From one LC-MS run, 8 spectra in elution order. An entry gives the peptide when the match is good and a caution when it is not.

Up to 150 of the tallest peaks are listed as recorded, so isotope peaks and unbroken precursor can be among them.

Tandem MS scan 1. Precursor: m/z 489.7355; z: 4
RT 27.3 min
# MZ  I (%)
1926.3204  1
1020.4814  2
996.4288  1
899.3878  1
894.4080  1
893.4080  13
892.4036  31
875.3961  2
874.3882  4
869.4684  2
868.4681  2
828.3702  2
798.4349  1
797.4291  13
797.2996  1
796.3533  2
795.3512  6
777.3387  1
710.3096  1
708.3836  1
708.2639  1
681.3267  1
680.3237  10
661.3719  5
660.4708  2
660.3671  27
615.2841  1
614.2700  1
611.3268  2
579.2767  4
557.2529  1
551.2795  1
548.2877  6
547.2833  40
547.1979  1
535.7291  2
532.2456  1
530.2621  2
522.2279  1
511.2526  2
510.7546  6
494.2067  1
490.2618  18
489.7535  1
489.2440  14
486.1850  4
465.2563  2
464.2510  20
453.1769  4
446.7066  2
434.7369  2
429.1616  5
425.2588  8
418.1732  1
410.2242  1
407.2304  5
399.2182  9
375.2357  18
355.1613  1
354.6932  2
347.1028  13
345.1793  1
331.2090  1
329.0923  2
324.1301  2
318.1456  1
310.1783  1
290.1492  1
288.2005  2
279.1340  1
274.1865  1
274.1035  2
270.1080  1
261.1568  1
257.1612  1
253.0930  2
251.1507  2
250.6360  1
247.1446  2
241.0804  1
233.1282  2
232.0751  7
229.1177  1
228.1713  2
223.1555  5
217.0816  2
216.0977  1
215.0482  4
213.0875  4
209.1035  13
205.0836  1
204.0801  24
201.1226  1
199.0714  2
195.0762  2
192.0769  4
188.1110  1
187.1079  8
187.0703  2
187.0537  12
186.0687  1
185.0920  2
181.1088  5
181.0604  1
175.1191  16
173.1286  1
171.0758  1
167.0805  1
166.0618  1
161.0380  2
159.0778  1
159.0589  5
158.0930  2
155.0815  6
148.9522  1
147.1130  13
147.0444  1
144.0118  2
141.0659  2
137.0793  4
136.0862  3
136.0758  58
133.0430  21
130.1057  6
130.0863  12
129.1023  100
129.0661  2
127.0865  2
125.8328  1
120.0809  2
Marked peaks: 175.12 (y1 +R); 274.19 (y2 +V); 375.24 (y3 +T); 547.28 (y5 +GD); 660.37 (y6 +I); 797.43 (y7 +H); 399.22 (y7(2+)); 868.47 (y8 +A); 434.74 (y8(2+)); 250.64 (b4(2+)); 615.28 (b5 +D); 494.21 (b8(2+) +EEN); 158.09 (y1-NH3); 257.16 (y2-NH3); 530.26 (y5-NH3); 535.73 (b9-H2O(2+)); 274.10 (internal GDT); 324.13 (internal AHD); 453.18 (internal AHDE); 136.08 (Y immonium); 137.08 (Y immonium+i); 548.29 (y5+i); 661.37 (y6+i); 798.43 (y7+i); 869.47 (y8+i)
Sequences that fit:
1. YKAHDEENTAHIGDTVR (confidence 99%)
Order not shown by the fragments: Y1-H4, E6-N8, G13-D14
Probable co-eluting peptide: C(cam)ADVKPDTDGPYK, charge 3, m/z 489.23; its peaks: 147.11 (y1); 232.08 (b2); 310.18 (y2); 347.10 (b3); 407.23 (y3); 464.25 (y4); 579.28 (y5); 680.32 (y6); 795.35 (y7); 892.40 (y8)

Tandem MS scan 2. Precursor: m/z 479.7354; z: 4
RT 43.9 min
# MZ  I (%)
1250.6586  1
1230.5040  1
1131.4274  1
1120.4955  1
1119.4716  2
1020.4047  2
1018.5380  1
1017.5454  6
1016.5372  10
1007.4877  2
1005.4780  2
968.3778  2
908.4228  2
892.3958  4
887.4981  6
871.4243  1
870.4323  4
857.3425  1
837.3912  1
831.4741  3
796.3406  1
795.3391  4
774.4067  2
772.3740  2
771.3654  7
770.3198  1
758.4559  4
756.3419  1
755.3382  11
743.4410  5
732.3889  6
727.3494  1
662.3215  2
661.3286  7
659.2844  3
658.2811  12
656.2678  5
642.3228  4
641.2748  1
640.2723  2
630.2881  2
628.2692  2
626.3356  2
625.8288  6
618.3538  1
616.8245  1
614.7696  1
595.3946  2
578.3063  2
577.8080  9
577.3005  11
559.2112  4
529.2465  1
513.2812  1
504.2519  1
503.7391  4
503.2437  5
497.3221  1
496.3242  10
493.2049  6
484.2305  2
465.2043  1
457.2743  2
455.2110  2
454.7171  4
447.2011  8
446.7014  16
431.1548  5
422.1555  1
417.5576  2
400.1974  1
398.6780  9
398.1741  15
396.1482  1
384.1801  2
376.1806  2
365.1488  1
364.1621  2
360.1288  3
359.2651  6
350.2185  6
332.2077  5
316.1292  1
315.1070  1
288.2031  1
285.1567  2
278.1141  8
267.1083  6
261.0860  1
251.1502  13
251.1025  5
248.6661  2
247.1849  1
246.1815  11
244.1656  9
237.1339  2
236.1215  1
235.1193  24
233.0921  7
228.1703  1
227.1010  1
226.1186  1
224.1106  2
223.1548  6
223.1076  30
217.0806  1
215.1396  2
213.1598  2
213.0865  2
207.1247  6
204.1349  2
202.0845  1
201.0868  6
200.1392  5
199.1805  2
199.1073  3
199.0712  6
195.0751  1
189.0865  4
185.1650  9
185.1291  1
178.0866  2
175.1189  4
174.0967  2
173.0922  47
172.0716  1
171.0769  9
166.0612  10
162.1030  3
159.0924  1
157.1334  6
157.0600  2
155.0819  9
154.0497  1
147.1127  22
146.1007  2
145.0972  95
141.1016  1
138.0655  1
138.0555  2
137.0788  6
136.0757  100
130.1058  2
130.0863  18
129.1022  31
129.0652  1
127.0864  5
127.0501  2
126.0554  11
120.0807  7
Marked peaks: 147.11 (y1 +K); 246.18 (y2 +V); 359.27 (y3 +L); 496.32 (y4 +H); 248.67 (y4(2+)); 595.39 (y5 +V); 758.46 (y6 +Y); 887.50 (y7 +E); 1016.54 (y8 +E); 577.30 (y9(2+) +H); 1250.66 (y10 +P); 625.83 (y10(2+)); 417.56 (y10(3+)); 173.09 (b2 +TA); 129.10 (y1-H2O); 130.09 (y1-NH3); 228.17 (y2-H2O); 616.82 (y10-H2O(2+)); 155.08 (b2-H2O); 145.10 (a2); 185.17 (internal LV-CO); 189.09 (internal ES-CO); 199.07 (internal ES-H2O); 201.09 (internal AE); 207.12 (internal PH-CO); 213.16 (internal LV); 217.08 (internal ES); 223.11 (internal SY-CO); 223.15 (internal HL-CO); 233.09 (internal SY-H2O); 235.12 (internal PH); 237.13 (internal VH); 251.10 (internal SY); 251.15 (internal HL); 267.11 (internal HE); 278.11 (internal YN); 350.22 (internal VHL); 364.16 (internal PHE); 396.15 (internal HEE); 400.20 (internal YVH); 422.16 (internal EEY); 493.20 (internal PHEE); 513.28 (internal YVHL); 559.21 (internal HEEY); 656.27 (internal PHEEY); 755.34 (internal PHEEYV); 136.08 (Y immonium); 130.11 (y1-H2O+i); 137.08 (Y immonium+i); 146.10 (a2+i); 174.10 (b2+i); 224.11 (internal SY-CO+i); 236.12 (internal PH+i); 247.18 (y2+i); 626.34 (y10(2+)+i); 756.34 (internal PHEEYV+i); 1017.55 (y8+i)
Sequences that fit:
1. TAESYNPHEEYVHLVK (confidence 99%)
Order not shown by the fragments: T1-A2, E3-N6

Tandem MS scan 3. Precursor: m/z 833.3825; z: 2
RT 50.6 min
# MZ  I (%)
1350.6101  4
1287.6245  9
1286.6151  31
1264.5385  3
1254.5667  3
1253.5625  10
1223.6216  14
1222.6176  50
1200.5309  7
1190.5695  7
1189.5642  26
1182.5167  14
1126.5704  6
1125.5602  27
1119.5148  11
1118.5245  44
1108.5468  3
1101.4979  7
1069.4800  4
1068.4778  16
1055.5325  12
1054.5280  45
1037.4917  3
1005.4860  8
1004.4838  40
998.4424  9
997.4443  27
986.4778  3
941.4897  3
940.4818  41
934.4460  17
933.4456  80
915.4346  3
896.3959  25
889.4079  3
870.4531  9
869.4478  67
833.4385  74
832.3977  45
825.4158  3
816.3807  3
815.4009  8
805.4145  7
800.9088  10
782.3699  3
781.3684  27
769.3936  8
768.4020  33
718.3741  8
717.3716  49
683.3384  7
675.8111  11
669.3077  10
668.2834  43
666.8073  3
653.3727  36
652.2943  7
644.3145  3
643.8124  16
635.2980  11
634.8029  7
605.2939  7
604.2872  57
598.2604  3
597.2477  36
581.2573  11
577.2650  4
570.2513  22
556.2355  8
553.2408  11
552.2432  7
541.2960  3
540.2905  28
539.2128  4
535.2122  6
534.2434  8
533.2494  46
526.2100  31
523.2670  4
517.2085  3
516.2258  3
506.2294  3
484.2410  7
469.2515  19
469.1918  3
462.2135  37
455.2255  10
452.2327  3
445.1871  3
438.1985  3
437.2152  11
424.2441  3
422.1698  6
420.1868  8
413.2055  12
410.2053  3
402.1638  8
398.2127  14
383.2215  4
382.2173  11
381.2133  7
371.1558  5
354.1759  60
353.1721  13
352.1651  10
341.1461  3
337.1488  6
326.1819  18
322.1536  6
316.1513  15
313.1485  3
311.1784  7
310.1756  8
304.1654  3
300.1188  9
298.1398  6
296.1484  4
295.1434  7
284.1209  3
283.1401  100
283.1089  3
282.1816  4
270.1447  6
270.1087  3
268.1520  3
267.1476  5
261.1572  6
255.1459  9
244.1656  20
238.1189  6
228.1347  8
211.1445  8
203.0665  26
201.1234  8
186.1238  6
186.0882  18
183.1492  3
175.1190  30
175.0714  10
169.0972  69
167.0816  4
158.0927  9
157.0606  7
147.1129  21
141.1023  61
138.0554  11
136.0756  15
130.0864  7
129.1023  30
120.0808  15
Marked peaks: 175.12 (y1 +R); 322.15 (y2 +M(ox)); 469.19 (y3 +M(ox)); 526.21 (y4 +G); 597.25 (y5 +A); 668.28 (y6 +A); 781.37 (y7 +L); 896.40 (y8 +D); 997.44 (y9 +T); 1068.48 (y10 +A); 1182.52 (y11 +N); 1253.56 (y12 +A); 1350.61 (y13 +P); 675.81 (y13(2+)); 203.07 (b2 +SD); 316.15 (b3 +L); 413.21 (b4 +P); 484.24 (b5 +A); 158.09 (y1-NH3); 462.21 (y4-CH4SO); 533.25 (y5-CH4SO); 604.29 (y6-CH4SO); 717.37 (y7-CH4SO); 832.40 (y8-CH4SO); 933.45 (y9-CH4SO); 1004.48 (y10-CH4SO); 1118.52 (y11-CH4SO); 1189.56 (y12-CH4SO); 1286.62 (y13-CH4SO); 643.81 (y13-CH4SO(2+)); 666.81 (y13-H2O(2+)); 298.14 (b3-H2O); 581.26 (b6-NH3); 652.29 (b7-NH3); 175.07 (a2); 282.18 (internal LPA); 283.14 (internal PAN); 354.18 (internal PANA); 402.16 (internal NATD); 455.23 (internal PANAT); 570.25 (internal PANATD); 605.29 (y6-CH4SO+i); 644.31 (y13-CH4SO(2+)+i); 718.37 (y7-CH4SO+i); 782.37 (y7+i); 934.45 (y9-CH4SO+i); 998.44 (y9+i); 1005.49 (y10-CH4SO+i); 1069.48 (y10+i); 1190.57 (y12-CH4SO+i); 1254.57 (y12+i); 1287.62 (y13-CH4SO+i)
Sequences that fit:
1. SDLPANATDLAAGM(ox)M(ox)R (confidence 99%)
Order not shown by the fragments: S1-D2

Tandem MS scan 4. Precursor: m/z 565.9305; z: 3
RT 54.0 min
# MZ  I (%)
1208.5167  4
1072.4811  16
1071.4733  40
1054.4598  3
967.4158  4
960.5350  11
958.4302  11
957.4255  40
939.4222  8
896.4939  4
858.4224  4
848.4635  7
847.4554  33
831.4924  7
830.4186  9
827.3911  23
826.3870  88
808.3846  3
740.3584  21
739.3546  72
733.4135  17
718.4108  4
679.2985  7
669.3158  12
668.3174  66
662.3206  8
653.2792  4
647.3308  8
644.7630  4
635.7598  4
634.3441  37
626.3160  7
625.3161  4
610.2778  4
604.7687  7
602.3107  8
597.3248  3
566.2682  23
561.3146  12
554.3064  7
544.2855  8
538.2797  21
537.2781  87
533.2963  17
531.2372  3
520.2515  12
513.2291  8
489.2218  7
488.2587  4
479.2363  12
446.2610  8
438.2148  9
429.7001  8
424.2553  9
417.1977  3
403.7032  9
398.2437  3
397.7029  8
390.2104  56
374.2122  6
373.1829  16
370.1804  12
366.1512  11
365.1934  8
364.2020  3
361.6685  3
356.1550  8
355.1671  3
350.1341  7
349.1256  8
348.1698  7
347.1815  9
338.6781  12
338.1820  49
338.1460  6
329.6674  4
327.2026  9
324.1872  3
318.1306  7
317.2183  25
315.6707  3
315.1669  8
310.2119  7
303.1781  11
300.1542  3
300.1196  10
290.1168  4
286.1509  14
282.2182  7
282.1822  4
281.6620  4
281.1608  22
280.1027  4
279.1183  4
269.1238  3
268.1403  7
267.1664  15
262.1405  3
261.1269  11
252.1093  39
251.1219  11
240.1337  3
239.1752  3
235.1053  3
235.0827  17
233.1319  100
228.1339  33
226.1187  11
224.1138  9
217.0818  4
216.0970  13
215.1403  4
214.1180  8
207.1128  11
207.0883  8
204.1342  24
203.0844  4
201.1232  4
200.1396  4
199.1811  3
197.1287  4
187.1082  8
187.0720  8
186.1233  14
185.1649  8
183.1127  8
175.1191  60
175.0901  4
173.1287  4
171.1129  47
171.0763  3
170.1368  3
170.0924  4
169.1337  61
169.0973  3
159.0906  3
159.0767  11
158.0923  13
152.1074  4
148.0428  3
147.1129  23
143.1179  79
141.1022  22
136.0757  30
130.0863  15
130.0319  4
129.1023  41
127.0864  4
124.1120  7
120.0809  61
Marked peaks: 175.12 (y1 +R); 303.18 (y2 +Q); 390.21 (y3 +S); 537.28 (y4 +F); 668.32 (y5 +M); 826.39 (y7 +SA); 1071.47 (y9 +NM); 1208.52 (y10 +H); 604.77 (y10(2+)); 261.13 (b2 +M(ox)I); 374.21 (b3 +I); 488.26 (b4 +N); 625.32 (b5 +H); 739.35 (b6 +N); 370.18 (b6(2+)); 957.43 (b8 +MS); 158.09 (y1-NH3); 286.15 (y2-NH3); 373.18 (y3-NH3); 520.25 (y4-NH3); 808.38 (y7-H2O); 653.28 (y11-NH3(2+)); 197.13 (b2-CH4SO); 310.21 (b3-CH4SO); 424.26 (b4-CH4SO); 561.31 (b5-CH4SO); 361.67 (b6-NH3(2+)); 939.42 (b8-H2O); 233.13 (a2); 159.08 (internal SA); 175.09 (internal AM-CO); 200.14 (internal IN-CO); 203.08 (internal AM); 216.10 (internal SQ); 224.11 (internal NH-CO); 228.13 (internal IN); 251.12 (internal MF-CO); 252.11 (internal NH); 279.12 (internal MF); 290.12 (internal MSA); 365.19 (internal INH); 366.15 (internal NHN); 479.24 (internal INHN); 120.08 (F immonium); 538.28 (y4+i); 669.32 (y5+i); 740.36 (b6+i); 827.39 (y7+i); 958.43 (b8+i); 1072.48 (y9+i)
Sequences that fit:
1. M(ox)IINHNMSAMFSQR (confidence 99%)
Order not shown by the fragments: M1-I2

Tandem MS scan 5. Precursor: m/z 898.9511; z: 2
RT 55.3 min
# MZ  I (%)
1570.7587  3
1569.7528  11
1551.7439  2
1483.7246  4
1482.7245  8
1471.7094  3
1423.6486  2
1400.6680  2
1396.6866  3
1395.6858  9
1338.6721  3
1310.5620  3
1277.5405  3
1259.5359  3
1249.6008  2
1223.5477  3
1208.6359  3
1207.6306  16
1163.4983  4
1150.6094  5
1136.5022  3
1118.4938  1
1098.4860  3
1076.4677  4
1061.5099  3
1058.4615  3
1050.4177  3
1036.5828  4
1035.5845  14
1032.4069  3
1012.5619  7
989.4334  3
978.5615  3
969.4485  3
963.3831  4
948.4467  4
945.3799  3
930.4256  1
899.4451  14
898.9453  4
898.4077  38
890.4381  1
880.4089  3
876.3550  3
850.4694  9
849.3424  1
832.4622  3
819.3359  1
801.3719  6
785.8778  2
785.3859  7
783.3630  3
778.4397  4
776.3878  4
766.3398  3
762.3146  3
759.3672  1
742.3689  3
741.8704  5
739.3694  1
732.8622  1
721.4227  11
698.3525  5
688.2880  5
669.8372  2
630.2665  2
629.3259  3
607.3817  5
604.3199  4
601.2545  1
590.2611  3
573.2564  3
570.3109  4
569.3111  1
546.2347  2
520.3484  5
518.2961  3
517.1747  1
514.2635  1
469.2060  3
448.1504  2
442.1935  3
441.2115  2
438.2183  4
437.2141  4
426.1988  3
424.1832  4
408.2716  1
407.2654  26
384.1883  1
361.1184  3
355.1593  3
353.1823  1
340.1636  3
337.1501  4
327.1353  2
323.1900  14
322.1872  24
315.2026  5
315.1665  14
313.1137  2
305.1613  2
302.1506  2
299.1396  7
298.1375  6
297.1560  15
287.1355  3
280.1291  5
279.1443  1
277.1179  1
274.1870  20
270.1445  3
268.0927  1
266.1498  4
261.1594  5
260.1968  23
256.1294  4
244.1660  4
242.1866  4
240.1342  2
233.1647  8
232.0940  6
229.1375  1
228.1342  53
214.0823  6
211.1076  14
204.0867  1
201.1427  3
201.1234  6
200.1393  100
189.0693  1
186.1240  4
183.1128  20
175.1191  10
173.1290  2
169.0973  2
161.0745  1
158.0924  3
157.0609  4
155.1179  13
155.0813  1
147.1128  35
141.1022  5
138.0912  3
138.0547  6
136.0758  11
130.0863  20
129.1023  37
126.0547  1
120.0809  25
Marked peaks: 147.11 (y1 +K); 260.20 (y2 +L); 407.27 (y3 +F); 520.35 (y4 +I); 607.38 (y5 +S); 721.42 (y6 +N); 850.47 (y7 +E); 978.56 (y8 +K); 1035.58 (y9 +G); 518.30 (y9(2+)); 1150.61 (y10 +D); 1207.63 (y11 +G); 604.32 (y11(2+)); 1338.67 (y12 +M); 669.84 (y12(2+)); 1395.69 (y13 +G); 698.35 (y13(2+)); 1482.72 (y14 +S); 741.87 (y14(2+)); 1569.75 (y15 +S); 785.39 (y15(2+)); 228.13 (b2 +NL); 315.17 (b3 +S); 590.26 (b6 +SGM); 762.31 (b8 +GD); 819.34 (b9 +G); 1076.47 (b11 +KE); 1277.54 (b13 +NS); 129.10 (y1-H2O); 130.09 (y1-NH3); 242.19 (y2-H2O); 832.46 (y7-H2O); 732.86 (y14-H2O(2+)); 1551.74 (y15-H2O); 211.11 (b2-NH3); 297.16 (b3-H2O); 298.14 (b3-NH3); 384.19 (b4-H2O); 441.21 (b5-H2O); 442.19 (b5-NH3); 1058.46 (b11-H2O); 1259.54 (b13-H2O); 200.14 (a2); 890.44 (precursor-NH3(2+)); 898.95 (precursor(2+)); 161.07 (internal GM-CO); 173.13 (internal LS-CO); 183.11 (internal LS-H2O); 186.12 (internal GK); 189.07 (internal GM); 201.12 (internal LS); 214.08 (internal SSG-H2O); 232.09 (internal SSG); 233.16 (internal IF-CO); 261.16 (internal IF); 361.12 (internal GMGD); 120.08 (F immonium); 201.14 (a2+i); 229.14 (b2+i); 408.27 (y3+i); 742.37 (y14(2+)+i); 1036.58 (y9+i); 1208.64 (y11+i); 1396.69 (y13+i); 1483.72 (y14+i); 1570.76 (y15+i)
Sequences that fit:
1. NLSSGMGDGKENSIFLK (confidence 90%)
Order not shown by the fragments: N1-L2

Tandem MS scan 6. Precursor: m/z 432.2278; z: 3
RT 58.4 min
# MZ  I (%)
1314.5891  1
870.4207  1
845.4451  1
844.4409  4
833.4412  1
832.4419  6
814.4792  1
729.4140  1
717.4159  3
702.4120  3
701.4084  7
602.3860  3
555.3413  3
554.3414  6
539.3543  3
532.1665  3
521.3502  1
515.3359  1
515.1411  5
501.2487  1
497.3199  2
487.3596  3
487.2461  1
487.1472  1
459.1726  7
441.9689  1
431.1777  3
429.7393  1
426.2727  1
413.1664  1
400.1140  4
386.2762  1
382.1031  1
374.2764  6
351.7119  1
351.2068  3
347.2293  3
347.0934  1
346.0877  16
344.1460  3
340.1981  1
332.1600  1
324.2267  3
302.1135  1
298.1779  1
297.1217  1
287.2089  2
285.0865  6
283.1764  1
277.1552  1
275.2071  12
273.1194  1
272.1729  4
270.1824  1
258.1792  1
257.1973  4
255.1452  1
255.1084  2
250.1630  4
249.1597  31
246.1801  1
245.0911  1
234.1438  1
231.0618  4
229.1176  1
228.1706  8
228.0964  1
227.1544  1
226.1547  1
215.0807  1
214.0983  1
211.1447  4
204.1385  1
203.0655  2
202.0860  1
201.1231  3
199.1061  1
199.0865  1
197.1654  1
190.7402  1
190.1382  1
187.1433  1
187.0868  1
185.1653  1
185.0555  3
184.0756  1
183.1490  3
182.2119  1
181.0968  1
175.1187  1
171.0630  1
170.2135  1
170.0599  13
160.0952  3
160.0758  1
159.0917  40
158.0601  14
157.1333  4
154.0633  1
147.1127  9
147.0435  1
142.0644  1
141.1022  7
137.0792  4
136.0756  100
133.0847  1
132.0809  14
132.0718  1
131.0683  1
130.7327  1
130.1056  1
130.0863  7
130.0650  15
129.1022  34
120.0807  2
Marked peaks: 147.11 (y1 +K); 275.21 (y2 +K); 374.28 (y3 +V); 487.36 (y4 +I); 602.39 (y5 +D); 717.42 (y6 +D); 832.44 (y7 +D); 277.16 (b2 +YI); 129.10 (y1-H2O); 130.09 (y1-NH3); 257.20 (y2-H2O); 258.18 (y2-NH3); 501.25 (y8-NH3(2+)); 249.16 (a2); 201.12 (internal DI-CO); 203.07 (internal DD-CO); 228.17 (internal VK); 229.12 (internal DI); 231.06 (internal DD); 302.11 (internal WD); 344.15 (internal DDI); 346.09 (internal DDD); 459.17 (internal DDDI); 532.17 (internal WDDD); 136.08 (Y immonium); 159.09 (W immonium); 130.11 (y1-H2O+i); 137.08 (Y immonium+i); 160.10 (W immonium+i); 250.16 (a2+i); 347.09 (internal DDD+i); 833.44 (y7+i)
Sequences that fit:
1. YIWDDDIVKK (confidence 99%)
Order not shown by the fragments: Y1-I2
Probable co-eluting peptide: KSPLLVGGGTIFGPKPR, charge 4, m/z 431.76; its peaks: 175.12 (y1); 272.17 (y2); 426.27 (b4); 497.32 (y4); 539.35 (b5); 554.34 (y5); 701.41 (y6)

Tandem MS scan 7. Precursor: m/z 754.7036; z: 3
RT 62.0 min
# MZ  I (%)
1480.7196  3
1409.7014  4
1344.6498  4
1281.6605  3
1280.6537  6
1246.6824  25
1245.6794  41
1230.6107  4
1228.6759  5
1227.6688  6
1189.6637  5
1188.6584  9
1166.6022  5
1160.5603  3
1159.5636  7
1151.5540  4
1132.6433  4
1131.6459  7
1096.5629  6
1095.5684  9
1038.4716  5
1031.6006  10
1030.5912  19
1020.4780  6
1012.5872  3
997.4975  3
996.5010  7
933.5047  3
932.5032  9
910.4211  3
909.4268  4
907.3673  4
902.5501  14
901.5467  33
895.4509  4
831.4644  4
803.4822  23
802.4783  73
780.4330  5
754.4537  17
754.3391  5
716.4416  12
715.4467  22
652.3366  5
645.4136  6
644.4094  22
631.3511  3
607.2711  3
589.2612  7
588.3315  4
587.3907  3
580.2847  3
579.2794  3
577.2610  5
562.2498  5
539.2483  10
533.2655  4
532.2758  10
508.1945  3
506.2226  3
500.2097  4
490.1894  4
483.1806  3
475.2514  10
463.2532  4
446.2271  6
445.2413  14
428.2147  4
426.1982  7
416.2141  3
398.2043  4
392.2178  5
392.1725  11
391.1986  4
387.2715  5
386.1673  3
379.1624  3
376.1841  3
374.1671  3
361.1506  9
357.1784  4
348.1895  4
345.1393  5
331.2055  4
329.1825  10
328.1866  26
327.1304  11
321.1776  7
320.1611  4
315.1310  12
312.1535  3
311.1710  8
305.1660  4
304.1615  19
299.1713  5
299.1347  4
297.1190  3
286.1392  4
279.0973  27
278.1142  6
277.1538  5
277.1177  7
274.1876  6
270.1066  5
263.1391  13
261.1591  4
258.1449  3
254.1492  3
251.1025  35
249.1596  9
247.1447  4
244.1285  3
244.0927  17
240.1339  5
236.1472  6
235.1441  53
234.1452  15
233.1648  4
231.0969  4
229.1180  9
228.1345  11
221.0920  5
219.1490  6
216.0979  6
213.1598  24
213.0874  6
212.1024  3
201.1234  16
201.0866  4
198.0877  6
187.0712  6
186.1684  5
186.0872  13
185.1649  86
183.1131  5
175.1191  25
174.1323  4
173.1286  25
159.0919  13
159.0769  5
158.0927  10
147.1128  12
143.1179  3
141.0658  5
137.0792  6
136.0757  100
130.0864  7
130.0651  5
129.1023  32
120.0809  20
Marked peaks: 147.11 (y1 +K); 234.15 (y2 +S); 321.18 (y3 +S); 392.22 (y4 +A); 539.25 (y5 +M(ox)); 652.34 (y6 +I); 780.43 (y7 +K); 895.45 (y8 +D); 996.50 (y9 +T); 1159.56 (y10 +Y); 580.28 (y10(2+)); 1230.61 (y11 +A); 1344.65 (y12 +N); 213.16 (b2 +VI); 328.19 (b3 +D); 129.10 (y1-H2O); 130.09 (y1-NH3); 475.25 (y5-CH4SO); 588.33 (y6-CH4SO); 932.50 (y9-CH4SO); 1095.57 (y10-CH4SO); 1166.60 (y11-CH4SO); 1280.65 (y12-CH4SO); 1480.72 (y14-CH4SO); 185.16 (a2); 297.12 (internal NAE-H2O); 299.17 (internal LNA); 315.13 (internal NAE); 386.17 (internal AENA); 391.20 (internal YLN); 428.21 (internal LNAE); 506.22 (internal DYLN); 136.08 (Y immonium); 137.08 (Y immonium+i); 186.17 (a2+i); 933.50 (y9-CH4SO+i); 997.50 (y9+i); 1096.56 (y10-CH4SO+i); 1160.56 (y10+i); 1281.66 (y12-CH4SO+i)
Sequences that fit:
1. VIDYLNAENAYTDKIM(ox)ASSK (confidence 99%)
Order not shown by the fragments: V1-I2, Y4-E8

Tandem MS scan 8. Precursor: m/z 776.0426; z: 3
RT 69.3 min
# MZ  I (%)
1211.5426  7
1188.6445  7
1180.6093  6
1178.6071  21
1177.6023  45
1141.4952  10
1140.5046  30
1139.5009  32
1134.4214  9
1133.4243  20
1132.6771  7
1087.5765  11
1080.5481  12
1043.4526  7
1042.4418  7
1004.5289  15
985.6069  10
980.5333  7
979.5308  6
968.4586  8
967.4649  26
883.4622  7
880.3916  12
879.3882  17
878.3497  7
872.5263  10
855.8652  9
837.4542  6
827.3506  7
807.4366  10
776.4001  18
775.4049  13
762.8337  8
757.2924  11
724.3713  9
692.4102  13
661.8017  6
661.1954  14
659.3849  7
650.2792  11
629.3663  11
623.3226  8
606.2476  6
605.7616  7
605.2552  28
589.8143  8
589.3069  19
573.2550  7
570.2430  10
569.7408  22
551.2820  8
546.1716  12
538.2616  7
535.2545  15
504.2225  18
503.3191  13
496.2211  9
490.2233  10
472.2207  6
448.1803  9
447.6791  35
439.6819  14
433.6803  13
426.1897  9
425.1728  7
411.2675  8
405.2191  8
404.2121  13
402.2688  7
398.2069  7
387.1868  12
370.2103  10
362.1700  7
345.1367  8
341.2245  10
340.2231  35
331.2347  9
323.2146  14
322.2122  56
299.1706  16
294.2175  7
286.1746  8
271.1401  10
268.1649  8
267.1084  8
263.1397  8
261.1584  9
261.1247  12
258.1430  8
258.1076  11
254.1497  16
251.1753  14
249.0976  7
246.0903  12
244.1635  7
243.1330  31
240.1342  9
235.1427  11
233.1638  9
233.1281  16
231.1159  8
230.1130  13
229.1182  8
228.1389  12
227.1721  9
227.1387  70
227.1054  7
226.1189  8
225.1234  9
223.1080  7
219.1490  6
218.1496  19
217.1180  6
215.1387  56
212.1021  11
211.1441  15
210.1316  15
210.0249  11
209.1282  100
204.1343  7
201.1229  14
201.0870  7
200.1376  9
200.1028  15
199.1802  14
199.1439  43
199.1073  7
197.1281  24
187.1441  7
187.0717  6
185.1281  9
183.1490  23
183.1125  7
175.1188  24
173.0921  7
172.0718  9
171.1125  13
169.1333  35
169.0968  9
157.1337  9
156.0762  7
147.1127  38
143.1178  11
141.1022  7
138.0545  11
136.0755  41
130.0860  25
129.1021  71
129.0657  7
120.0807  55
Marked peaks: 147.11 (y1 +K); 218.15 (y2 +A); 331.23 (y3 +L); 402.27 (y4 +A); 503.32 (y5 +T); 1004.53 (y10); 1188.64 (y12 +AI); 246.09 (b2 +MN); 878.35 (b8); 439.68 (b8(2+)); 496.22 (b9(2+) +L); 569.74 (b10(2+) +M(ox)); 605.26 (b11(2+) +A); 661.80 (b12(2+) +I); 762.83 (b14(2+) +SD); 827.35 (b15(2+) +E); 855.87 (b16(2+) +G); 129.10 (y1-H2O); 130.09 (y1-NH3); 200.14 (y2-H2O); 201.12 (y2-NH3); 570.24 (b10(2+)+i); 605.76 (b11(2+)+i)
Sequences that fit:
1. MNAHSAEHLM(ox)AISDEGITALAK (confidence 50%)
2. M(ox)NAHSAEHLMAISDEGITALAK (confidence 40%)
The fragments leave the site open.

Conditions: Sampled organism(s): Treponema denticola ATCC 35405. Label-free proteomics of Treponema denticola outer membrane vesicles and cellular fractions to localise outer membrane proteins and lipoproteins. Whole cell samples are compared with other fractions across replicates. Sample details: strain: ATCC 35405. Protein digestion was performed with trypsin. The instrument in this experiment was Q Exactive.